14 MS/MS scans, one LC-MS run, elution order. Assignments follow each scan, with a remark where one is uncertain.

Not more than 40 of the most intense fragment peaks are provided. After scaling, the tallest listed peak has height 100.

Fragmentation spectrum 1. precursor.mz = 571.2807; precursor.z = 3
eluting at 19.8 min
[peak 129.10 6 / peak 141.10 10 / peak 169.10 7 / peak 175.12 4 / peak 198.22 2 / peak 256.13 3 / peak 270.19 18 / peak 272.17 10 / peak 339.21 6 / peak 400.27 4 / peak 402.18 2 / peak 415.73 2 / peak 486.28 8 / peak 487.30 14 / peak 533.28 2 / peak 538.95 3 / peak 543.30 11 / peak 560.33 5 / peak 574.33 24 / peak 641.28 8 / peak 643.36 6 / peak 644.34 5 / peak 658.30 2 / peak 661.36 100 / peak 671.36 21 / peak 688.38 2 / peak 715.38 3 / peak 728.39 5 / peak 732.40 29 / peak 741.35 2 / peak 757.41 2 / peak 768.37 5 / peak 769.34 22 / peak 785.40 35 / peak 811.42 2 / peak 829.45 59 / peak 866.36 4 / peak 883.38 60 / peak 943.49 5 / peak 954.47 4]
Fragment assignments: {"175.12": "y1 +R", "272.17": "y2 +P", "400.27": "y3 +K", "487.30": "y4 +S", "574.33": "y5 +S", "661.36": "y6 +S", "732.40": "y7 +A", "829.45": "y8 +P", "943.49": "y9 +N", "270.19": "b2 +RL", "641.28": "b5 +S[Phospho]FG", "769.34": "b6 +Q", "883.38": "b7 +N", "643.36": "y6-H2O", "715.38": "y7-NH3", "339.21": "b3-H3PO4", "486.28": "b4-H3PO4", "543.30": "b5-H3PO4", "671.36": "b6-H3PO4", "785.40": "b7-H3PO4", "866.36": "b7-NH3", "141.10": "internal PA-CO", "169.10": "internal PA", "256.13": "internal PAS"}
Candidate peptides:
#1 RLS[Phospho]FGQNPASSSKPR, probability 0.98
Molecular formula: C69H115N24O25P
Bond coverage: 11 of 14
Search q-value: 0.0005
From protein: PH domain-containing protein (SMACR_04267, A0A8S8ZYF2)

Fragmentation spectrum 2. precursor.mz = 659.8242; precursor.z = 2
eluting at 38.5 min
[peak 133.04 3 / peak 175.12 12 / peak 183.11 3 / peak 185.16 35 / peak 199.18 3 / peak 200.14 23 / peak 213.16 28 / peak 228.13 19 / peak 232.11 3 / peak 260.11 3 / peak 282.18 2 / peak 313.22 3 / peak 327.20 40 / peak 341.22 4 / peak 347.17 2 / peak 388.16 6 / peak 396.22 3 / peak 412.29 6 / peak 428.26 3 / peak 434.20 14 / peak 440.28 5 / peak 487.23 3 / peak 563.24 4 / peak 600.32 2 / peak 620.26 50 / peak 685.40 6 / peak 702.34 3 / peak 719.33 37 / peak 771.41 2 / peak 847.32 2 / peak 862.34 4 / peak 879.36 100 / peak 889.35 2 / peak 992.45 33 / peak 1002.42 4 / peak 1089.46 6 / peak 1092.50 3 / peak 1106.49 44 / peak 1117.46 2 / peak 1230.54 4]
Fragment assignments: {"175.12": "y1 +R", "347.17": "y3 +GD", "434.20": "y4 +S", "563.24": "y5 +E", "620.26": "y6 +G", "719.33": "y7 +V", "879.36": "y8 +C[Carbamidomethyl]", "992.45": "y9 +I", "1106.49": "y10 +N", "213.16": "b2 +VL", "327.20": "b3 +N", "440.28": "b4 +I", "600.32": "b5 +C[Carbamidomethyl]", "862.34": "y8-NH3", "1089.46": "y10-NH3", "185.16": "a2", "412.29": "a4", "200.14": "internal LN-CO", "228.13": "internal LN", "232.11": "internal C[Carbamidomethyl]V-CO", "260.11": "internal C[Carbamidomethyl]V", "341.22": "internal LNI", "388.16": "internal NIC[Carbamidomethyl]", "487.23": "internal NIC[Carbamidomethyl]V", "133.04": "imm C(cam)"}
Candidate peptides:
#1 VLNIC[Carbamidomethyl]VGESGDR, probability 0.99
Molecular formula: C53H91N17O20S
Bond coverage: 9 of 11
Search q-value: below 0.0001
From protein: 60S ribosomal protein L11 (SMACR_05964, A0A8S8ZY52)

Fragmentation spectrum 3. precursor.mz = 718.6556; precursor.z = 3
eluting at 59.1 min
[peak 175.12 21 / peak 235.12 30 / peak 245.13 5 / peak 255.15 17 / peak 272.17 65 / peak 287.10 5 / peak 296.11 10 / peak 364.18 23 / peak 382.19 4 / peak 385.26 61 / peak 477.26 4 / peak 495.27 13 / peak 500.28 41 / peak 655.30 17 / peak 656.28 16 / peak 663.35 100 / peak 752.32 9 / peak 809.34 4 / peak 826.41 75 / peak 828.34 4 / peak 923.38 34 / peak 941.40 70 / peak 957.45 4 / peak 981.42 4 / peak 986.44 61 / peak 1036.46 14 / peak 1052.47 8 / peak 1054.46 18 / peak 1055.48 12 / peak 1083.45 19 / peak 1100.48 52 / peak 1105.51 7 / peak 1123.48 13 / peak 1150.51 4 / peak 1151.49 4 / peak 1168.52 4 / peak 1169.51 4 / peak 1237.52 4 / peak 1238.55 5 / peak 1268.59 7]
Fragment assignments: {"175.12": "y1 +R", "272.17": "y2 +P", "385.26": "y3 +I", "500.28": "y4 +D", "663.35": "y5 +Y", "826.41": "y6 +Y", "986.44": "y7 +C[Carbamidomethyl]", "1100.48": "y8 +N", "235.12": "b2 +HP", "382.19": "b3 +F", "495.27": "b4 +I", "655.30": "b5 +C[Carbamidomethyl]", "941.40": "b8 +N[Deamidated]GN", "1054.46": "b9 +L", "1168.52": "b10 +N", "255.15": "y2-NH3", "1083.45": "y8-NH3", "364.18": "b3-H2O", "477.26": "b4-H2O", "752.32": "b6-H2O", "809.34": "b7-H2O", "923.38": "b8-H2O", "1036.46": "b9-H2O", "1150.51": "b10-H2O", "1151.49": "b10-NH3", "981.42": "b16-H2O++", "245.13": "internal PF", "287.10": "internal N[Deamidated]GN"}
Candidate peptides:
#1 HPFIC[Carbamidomethyl]N[Deamidated]GNLNC[Carbamidomethyl]YYDIPR, probability 0.75
#2 HPFIC[Carbamidomethyl]NGN[Deamidated]LNC[Carbamidomethyl]YYDIPR, probability 0.25
The peaks do not settle the modification site.
From protein: Uncharacterized protein (SMACR_06101, A0A8S8ZST8)

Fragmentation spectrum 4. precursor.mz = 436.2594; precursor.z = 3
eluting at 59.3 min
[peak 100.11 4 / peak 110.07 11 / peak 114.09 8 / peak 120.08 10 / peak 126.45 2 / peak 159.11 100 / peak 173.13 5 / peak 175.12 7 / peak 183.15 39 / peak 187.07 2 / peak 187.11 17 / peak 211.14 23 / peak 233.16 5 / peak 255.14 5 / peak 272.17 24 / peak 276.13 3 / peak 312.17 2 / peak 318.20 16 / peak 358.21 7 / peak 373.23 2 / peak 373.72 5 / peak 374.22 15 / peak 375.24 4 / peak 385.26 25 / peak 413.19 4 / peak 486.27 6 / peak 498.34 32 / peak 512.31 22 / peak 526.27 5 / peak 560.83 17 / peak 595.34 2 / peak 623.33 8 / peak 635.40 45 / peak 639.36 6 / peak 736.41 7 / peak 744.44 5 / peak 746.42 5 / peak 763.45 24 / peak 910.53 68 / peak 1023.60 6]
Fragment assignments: {"175.12": "y1 +R", "272.17": "y2 +P", "385.26": "y3 +L", "498.34": "y4 +L", "635.40": "y5 +H", "318.20": "y5++", "763.45": "y6 +Q", "910.53": "y7 +F", "1023.60": "y8 +L", "512.31": "y8++", "560.83": "y9++ +P", "374.22": "y9+++", "187.11": "b2 +SV", "255.14": "y2-NH3", "373.72": "y6-NH3++", "159.11": "a2", "183.15": "internal PL-CO", "211.14": "internal PL", "276.13": "internal FQ", "358.21": "internal PLF", "413.19": "internal FQH", "486.27": "internal PLFQ", "526.27": "internal LFQH", "623.33": "internal PLFQH", "736.41": "internal PLFQHL", "110.07": "imm H", "120.08": "imm F"}
Candidate peptides:
#1 SVPLFQHLLPR, probability 0.99
Molecular formula: C62H99N17O14
Bond coverage: 9 of 10
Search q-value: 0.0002
From protein: Alpha-1,4 glucan phosphorylase (SMACR_09126, A0A8S8ZGG3)

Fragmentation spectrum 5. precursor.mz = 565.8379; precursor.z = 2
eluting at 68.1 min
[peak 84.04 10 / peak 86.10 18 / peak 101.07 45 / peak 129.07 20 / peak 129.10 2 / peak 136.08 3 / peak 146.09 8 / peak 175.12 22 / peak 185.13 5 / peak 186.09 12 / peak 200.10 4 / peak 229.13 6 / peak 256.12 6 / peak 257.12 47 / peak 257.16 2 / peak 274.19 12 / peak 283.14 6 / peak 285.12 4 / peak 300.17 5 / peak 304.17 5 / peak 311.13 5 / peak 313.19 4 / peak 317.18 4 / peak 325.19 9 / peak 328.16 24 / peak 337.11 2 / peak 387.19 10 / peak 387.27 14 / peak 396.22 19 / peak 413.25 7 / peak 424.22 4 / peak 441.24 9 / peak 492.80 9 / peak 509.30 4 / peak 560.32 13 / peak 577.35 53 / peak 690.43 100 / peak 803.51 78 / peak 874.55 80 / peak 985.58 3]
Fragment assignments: {"175.12": "y1 +R", "274.19": "y2 +V", "387.27": "y3 +L", "577.35": "y4 +W[Trp->Kynurenin]", "690.43": "y5 +L", "803.51": "y6 +L", "874.55": "y7 +A", "129.07": "b2 +AG", "257.12": "b3 +Q", "328.16": "b4 +A", "441.24": "b5 +L", "560.32": "y4-NH3", "985.58": "y8-NH3", "311.13": "b4-NH3", "424.22": "b5-NH3", "101.07": "a2", "229.13": "a3", "300.17": "a4", "413.25": "a5", "185.13": "internal AL", "186.09": "internal GQ", "200.10": "internal QA", "304.17": "internal LW[Trp->Kynurenin]", "313.19": "internal QAL", "84.04": "imm Q-NH3", "86.10": "imm L/I"}
Candidate peptides:
#1 AGQALLW[Trp->Kynurenin]LVR, probability 0.90
Molecular formula: C52H87N15O13
Bond coverage: 8 of 9
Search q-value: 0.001
From protein: Glycolipid transfer protein domain-containing protein (SMACR_01205, A0A8S8ZVZ2)

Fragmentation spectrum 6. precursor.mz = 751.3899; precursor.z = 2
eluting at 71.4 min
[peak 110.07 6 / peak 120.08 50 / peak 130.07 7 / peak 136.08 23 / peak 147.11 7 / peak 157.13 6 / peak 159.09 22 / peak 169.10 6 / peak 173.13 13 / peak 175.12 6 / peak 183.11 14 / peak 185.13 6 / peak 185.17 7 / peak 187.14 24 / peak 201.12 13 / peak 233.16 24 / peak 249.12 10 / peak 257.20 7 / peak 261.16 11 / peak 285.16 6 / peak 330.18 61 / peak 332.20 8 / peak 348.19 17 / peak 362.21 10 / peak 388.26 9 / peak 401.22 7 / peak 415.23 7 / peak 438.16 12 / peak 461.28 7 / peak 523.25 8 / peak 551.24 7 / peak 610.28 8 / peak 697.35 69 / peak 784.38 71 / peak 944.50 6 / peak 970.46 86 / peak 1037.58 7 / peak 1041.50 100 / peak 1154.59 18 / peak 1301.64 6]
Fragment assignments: {"147.11": "y1 +K", "388.26": "y4 +AGI", "697.35": "y7 +PD[Dehydrated]D", "784.38": "y8 +S", "970.46": "y9 +W", "1041.50": "y10 +A", "1154.59": "y11 +I", "1301.64": "y12 +F", "201.12": "b2 +VT", "348.19": "b3 +F", "461.28": "b4 +I", "183.11": "b2-H2O", "330.18": "b3-H2O", "173.13": "a2", "157.13": "internal IA-CO", "185.13": "internal IA", "233.16": "internal FI-CO", "249.12": "internal TF", "261.16": "internal FI", "332.20": "internal FIA", "362.21": "internal TFI", "438.16": "internal PD[Dehydrated]DAG", "120.08": "imm F", "159.09": "imm W"}
Candidate peptides:
#1 VTFIAWSPD[Dehydrated]DAGIK, probability 0.45
#2 VTFIAWSPDD[Dehydrated]AGIK, probability 0.45
The peaks do not settle the modification site.
From protein: Cofilin (SMACR_12757, A0A8S9A0L3)

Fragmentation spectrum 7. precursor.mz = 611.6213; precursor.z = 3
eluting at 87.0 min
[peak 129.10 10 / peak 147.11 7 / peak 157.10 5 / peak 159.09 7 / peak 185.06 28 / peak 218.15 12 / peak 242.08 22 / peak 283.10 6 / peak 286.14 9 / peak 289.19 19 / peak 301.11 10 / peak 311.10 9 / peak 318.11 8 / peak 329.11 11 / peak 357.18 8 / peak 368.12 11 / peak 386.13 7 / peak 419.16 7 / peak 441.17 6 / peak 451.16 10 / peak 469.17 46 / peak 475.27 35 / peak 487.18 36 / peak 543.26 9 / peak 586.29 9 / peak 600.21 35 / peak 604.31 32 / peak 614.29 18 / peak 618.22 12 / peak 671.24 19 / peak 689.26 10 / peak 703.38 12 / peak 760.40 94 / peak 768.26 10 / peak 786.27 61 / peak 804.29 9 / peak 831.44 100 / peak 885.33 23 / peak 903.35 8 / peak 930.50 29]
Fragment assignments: {"147.11": "y1 +K", "218.15": "y2 +A", "289.19": "y3 +A", "475.27": "y4 +W", "604.31": "y5 +E", "703.38": "y6 +V", "760.40": "y7 +G", "831.44": "y8 +A", "930.50": "y9 +V", "185.06": "b2 +SN[Ammonia-loss]", "242.08": "b3 +G", "329.11": "b4 +S", "386.13": "b5 +G", "487.18": "b6 +T", "618.22": "b7 +M", "689.26": "b8 +A", "804.29": "b9 +D", "903.35": "b10 +V", "129.10": "y1-H2O", "586.29": "y5-H2O", "311.10": "b4-H2O", "368.12": "b5-H2O", "469.17": "b6-H2O", "600.21": "b7-H2O", "671.24": "b8-H2O", "786.27": "b9-H2O", "885.33": "b10-H2O", "301.11": "a4", "157.10": "internal GV", "286.14": "internal ADV", "318.11": "internal MAD", "357.18": "internal AGVE", "419.16": "internal TMAD", "159.09": "imm W"}
Candidate peptides:
#1 SN[Ammonia-loss]GSGTMADVVAGVEWAAK, probability 0.75
#2 another sequence or form, probability 0.25

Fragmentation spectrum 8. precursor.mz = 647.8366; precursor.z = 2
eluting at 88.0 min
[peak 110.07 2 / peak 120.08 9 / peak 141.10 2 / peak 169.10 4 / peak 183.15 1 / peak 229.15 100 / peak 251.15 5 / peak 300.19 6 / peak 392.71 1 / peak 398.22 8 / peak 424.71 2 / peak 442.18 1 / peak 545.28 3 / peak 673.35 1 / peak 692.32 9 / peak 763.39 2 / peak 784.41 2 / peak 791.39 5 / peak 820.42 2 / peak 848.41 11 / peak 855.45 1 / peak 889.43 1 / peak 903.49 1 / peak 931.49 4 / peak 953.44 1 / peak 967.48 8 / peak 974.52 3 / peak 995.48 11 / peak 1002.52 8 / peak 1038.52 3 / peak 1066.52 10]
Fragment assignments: {"229.15": "y2 +PL", "300.19": "y3 +A", "251.15": "b2 +LH", "398.22": "b3 +F", "545.28": "b4 +F", "692.32": "b5 +M[Oxidation]", "791.39": "b6 +V", "848.41": "b7 +G", "424.71": "b7++", "995.48": "b8 +F", "1066.52": "b9 +A", "784.41": "b7-CH4SO", "931.49": "b8-CH4SO", "1002.52": "b9-CH4SO", "763.39": "a6", "820.42": "a7", "967.48": "a8", "1038.52": "a9", "141.10": "internal AP-CO", "169.10": "internal AP", "442.18": "internal FFM[Oxidation]", "110.07": "imm H", "120.08": "imm F"}
Candidate peptides:
#1 LHFFM[Oxidation]VGFAPL, probability 0.99
Molecular formula: C65H91N13O13S
Bond coverage: 8 of 10
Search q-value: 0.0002

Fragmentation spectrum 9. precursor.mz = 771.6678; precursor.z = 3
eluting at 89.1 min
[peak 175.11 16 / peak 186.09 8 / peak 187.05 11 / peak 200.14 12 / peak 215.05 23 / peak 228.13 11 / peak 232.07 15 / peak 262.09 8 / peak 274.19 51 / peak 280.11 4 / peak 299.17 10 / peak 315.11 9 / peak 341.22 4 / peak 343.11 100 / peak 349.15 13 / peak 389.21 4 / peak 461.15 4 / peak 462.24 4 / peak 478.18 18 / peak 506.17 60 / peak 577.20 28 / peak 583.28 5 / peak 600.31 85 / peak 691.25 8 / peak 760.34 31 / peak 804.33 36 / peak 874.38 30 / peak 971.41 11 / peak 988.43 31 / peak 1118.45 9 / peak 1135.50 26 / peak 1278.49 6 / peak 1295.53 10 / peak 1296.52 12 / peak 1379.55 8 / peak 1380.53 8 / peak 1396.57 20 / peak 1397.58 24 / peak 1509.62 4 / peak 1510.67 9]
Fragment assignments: {"274.19": "y2 +VR", "389.21": "y3 +D", "600.31": "y5 +PN", "760.34": "y6 +C[Carbamidomethyl]", "874.38": "y7 +N", "988.43": "y8 +N", "1135.50": "y9 +F", "1295.53": "y10 +C[Carbamidomethyl]", "1396.57": "y11 +T", "215.05": "b2 +C[Pyro-carbamidomethyl]A", "343.11": "b3 +Q", "506.17": "b4 +Y", "577.20": "b5 +A", "691.25": "b6 +N", "804.33": "b7 +I", "583.28": "y5-NH3", "971.41": "y8-NH3", "1278.49": "y10-NH3", "1379.55": "y11-NH3", "187.05": "a2", "315.11": "a3", "478.18": "a4", "186.09": "internal AN", "200.14": "internal NI-CO", "228.13": "internal NI", "262.09": "internal TC[Carbamidomethyl]", "299.17": "internal ANI", "341.22": "internal NII", "349.15": "internal YAN", "462.24": "internal YANI", "1296.52": "y10 isotope", "1397.58": "y11 isotope"}
Candidate peptides:
#1 C[Pyro-carbamidomethyl]AQYANIITC[Carbamidomethyl]FNNC[Carbamidomethyl]PNDVR, probability 0.75
#2 another sequence or form, probability 0.25

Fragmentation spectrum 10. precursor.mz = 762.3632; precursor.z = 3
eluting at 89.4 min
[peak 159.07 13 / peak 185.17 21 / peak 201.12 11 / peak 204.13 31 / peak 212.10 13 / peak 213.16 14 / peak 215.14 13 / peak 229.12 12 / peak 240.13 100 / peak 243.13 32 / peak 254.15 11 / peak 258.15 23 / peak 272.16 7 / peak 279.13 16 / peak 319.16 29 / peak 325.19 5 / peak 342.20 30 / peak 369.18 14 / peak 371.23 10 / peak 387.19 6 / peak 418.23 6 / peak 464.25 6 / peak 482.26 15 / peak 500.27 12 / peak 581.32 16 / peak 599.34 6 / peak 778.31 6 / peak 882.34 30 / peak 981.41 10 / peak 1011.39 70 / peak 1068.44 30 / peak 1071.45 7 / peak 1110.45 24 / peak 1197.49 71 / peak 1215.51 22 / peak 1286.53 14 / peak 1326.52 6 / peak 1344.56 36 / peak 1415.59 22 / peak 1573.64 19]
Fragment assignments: {"204.13": "y2 +GK", "319.16": "y3 +D", "418.23": "y4 +V", "1011.39": "y7 +GC[Glutathione]Q", "1110.45": "y8 +V", "1197.49": "y9 +S", "1344.56": "y10 +F", "1415.59": "y11 +A", "1573.64": "y13 +GT", "159.07": "b2 +GT", "258.15": "b3 +V", "371.23": "b4 +L", "500.27": "b5 +E", "599.34": "b6 +V", "240.13": "b3-H2O", "482.26": "b5-H2O", "581.32": "b6-H2O", "185.17": "internal VL-CO", "201.12": "internal TV", "213.16": "internal VL", "215.14": "internal LE-CO", "229.12": "internal EV", "243.13": "internal LE", "254.15": "internal LGT-H2O", "272.16": "internal LGT", "342.20": "internal VLE"}
Candidate peptides:
#1 GTVLEVLGTAFSVGC[Glutathione]QVDGK, probability 0.85
#2 another sequence or form, probability 0.15
Molecular formula: C96H157N25O35S2
Bond coverage: 14 of 19
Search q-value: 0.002
From protein: 60S ribosomal protein L12 (SMACR_04007, A0A8S8ZKE5)

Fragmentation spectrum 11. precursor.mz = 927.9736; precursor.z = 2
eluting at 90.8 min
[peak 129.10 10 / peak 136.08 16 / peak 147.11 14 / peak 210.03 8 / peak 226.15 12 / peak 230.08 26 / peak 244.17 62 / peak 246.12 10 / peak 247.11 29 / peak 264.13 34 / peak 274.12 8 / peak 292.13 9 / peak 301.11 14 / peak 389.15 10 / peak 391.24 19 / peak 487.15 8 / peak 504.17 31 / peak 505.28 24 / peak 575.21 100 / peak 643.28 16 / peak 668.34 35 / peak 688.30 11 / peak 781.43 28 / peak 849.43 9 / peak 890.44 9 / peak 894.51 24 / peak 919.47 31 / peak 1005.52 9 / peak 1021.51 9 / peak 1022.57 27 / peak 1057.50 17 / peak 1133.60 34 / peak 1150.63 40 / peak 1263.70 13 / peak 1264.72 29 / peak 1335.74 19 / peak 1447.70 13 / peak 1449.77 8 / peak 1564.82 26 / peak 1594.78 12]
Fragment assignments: {"147.11": "y1 +K", "244.17": "y2 +P", "391.24": "y3 +F", "505.28": "y4 +N", "668.34": "y5 +Y", "781.43": "y6 +L", "894.51": "y7 +L", "1022.57": "y8 +Q", "1150.63": "y9 +Q", "1263.70": "y10 +I", "1449.77": "y12 +N[Deamidated]A", "292.13": "b2 +QY", "226.15": "y2-H2O", "1133.60": "y9-NH3", "274.12": "b2-H2O", "389.15": "b3-NH3", "504.17": "b4-NH3", "575.21": "b5-NH3", "688.30": "b6-NH3", "1057.50": "b9-NH3", "1447.70": "b12-NH3", "1594.78": "b13-NH3", "264.13": "a2", "919.47": "precursor-NH3++", "230.08": "internal NN[Deamidated]", "301.11": "internal NN[Deamidated]A", "136.08": "imm Y"}
Candidate peptides:
#1 QYNN[Deamidated]AIQQLLYNFPK, probability 0.95
Molecular formula: C86H127N21O25
Bond coverage: 12 of 14
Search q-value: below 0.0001
From protein: Ubiquitin-activating enzyme E1 1 (SMACR_01774, A0A8S9A3E3)

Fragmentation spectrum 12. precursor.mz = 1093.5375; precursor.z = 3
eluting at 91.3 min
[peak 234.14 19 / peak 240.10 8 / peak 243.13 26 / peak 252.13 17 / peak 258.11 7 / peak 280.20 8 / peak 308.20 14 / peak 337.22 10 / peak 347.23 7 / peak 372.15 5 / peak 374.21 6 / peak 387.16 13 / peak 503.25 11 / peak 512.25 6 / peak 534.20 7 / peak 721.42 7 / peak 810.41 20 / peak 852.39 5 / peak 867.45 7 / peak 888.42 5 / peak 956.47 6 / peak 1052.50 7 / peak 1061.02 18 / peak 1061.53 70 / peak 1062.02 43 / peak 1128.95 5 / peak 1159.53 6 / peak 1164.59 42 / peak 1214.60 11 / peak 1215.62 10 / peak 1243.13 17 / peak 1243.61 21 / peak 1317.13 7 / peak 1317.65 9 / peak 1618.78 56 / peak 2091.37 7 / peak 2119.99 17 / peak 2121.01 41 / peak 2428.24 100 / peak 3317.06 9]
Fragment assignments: {"234.14": "y2 +SK", "347.23": "y3 +I", "721.42": "y6 +NIF", "1164.59": "y10", "1618.78": "y14", "2121.01": "y18", "1061.02": "y18++", "2428.24": "y21 +PPI", "1214.60": "y21++", "1243.13": "y22++ +G", "243.13": "b2 +IE", "1052.50": "y18-NH3++", "240.10": "internal EQ-H2O", "258.11": "internal EQ", "387.16": "internal RN[Deamidated]D"}
Candidate peptides:
#1 IEEQFM[Oxidation]GPPIPLYEPLEDGRN[Deamidated]DNIFISK, probability 0.80
#2 another sequence or form, probability 0.20

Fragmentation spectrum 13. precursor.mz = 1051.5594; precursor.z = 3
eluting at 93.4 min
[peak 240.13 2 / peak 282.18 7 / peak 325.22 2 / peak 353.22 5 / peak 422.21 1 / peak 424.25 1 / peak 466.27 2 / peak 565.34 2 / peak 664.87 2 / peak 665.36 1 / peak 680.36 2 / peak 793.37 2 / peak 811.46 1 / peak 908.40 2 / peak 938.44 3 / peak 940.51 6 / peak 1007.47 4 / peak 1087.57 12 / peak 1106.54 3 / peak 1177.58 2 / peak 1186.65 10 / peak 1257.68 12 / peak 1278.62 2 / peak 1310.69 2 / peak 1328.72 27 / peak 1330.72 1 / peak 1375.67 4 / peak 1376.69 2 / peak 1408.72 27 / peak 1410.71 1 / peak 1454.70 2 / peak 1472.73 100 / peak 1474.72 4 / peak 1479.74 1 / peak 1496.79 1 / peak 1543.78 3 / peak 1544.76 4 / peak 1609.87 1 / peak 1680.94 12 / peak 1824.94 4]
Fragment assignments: {"422.21": "y3 +M[Oxidation]QK", "793.37": "y6 +EEL", "908.40": "y7 +D", "1007.47": "y8 +V", "1106.54": "y9 +V", "1177.58": "y10 +A", "1278.62": "y11 +T", "1375.67": "y12 +P", "1472.73": "y13 +P", "1543.78": "y14 +A", "1824.94": "y17 +PAL", "811.46": "b8", "940.51": "b9 +E", "1087.57": "b10 +F", "1186.65": "b11 +V", "1257.68": "b12 +A", "1328.72": "b13 +A", "664.87": "b13++", "1496.79": "b15 +PA", "1609.87": "b16 +L", "1680.94": "b17 +A", "1454.70": "y13-H2O", "680.36": "b7-H2O", "1310.69": "b13-H2O", "1408.72": "b14-NH3", "240.13": "internal AAP", "282.18": "internal PAL", "353.22": "internal APAL", "466.27": "internal PPTAV", "565.34": "internal PPTAVV"}
Candidate peptides:
#1 KLVGNN[Deamidated]ALEFVAAPALAPPTAVVDEELM[Oxidation]QK, probability 0.55
#2 KLVGN[Deamidated]NALEFVAAPALAPPTAVVDEELM[Oxidation]QK, probability 0.40
The peaks do not settle the modification site.

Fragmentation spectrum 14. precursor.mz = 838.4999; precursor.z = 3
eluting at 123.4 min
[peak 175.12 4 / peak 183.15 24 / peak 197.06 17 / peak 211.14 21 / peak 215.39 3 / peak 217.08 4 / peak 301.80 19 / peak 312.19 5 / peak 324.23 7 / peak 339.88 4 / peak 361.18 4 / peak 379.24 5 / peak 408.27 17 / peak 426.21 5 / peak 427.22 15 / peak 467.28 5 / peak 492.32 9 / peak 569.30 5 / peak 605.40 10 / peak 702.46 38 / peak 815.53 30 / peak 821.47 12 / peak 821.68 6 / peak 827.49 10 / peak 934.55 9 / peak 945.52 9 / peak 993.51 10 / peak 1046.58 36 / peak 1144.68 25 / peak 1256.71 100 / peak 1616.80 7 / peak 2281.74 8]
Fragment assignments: {"945.52": "y9", "1046.58": "y10 +T", "1256.71": "y12 +PI", "211.14": "b2 +PL", "324.23": "b3 +I", "702.46": "b7", "815.53": "b8 +L", "1144.68": "b11 +ISE", "183.15": "a2", "217.08": "internal SE", "312.19": "internal PIT", "379.24": "internal IPPA", "427.22": "internal SEIP", "492.32": "internal PPALL", "605.40": "internal PPALLI"}
Candidate peptides:
#1 PLIPPALLISEIPITDAALETVVK, probability 0.90
Molecular formula: C118H201N25O34
Bond coverage: 8 of 23
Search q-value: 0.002
From protein: Phospho-2-dehydro-3-deoxyheptonate aldolase (SMACR_03269, A0A8S9A1B4)

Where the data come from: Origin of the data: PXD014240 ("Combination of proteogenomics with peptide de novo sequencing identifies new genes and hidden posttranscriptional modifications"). Organism of origin: Sordaria macrospora. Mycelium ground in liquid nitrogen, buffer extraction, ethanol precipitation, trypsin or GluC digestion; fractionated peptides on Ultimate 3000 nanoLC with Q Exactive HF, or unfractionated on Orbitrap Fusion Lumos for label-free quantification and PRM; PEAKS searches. Digest: trypsin.